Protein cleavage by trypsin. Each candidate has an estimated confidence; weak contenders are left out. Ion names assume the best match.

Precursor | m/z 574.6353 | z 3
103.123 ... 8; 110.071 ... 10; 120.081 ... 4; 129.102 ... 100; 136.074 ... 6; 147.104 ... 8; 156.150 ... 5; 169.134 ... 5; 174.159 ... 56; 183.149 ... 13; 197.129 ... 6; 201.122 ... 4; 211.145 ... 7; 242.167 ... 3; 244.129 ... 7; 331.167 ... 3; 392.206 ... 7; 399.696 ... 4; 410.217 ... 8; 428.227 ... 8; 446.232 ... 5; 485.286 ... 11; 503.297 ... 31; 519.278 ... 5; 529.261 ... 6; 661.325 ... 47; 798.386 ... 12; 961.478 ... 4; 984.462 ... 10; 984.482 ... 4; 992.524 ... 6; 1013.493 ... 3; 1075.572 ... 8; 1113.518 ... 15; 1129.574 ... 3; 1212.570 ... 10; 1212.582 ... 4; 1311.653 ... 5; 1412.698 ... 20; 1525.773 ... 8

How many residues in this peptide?
It contains 15 residues.

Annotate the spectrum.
[(661.325, "y6"), (331.167, "y6^2"), (798.386, "y7"), (399.696, "y7^2"), (984.462, "y8"), (1113.518, "y9"), (1212.570, "y10"), (1311.653, "y11"), (1412.698, "y12"), (1525.773, "y13"), (197.129, "b2"), (169.134, "a2"), (110.071, "Imm-H")]

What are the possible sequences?
1. VPLTVVEWHPSNSTR (confident)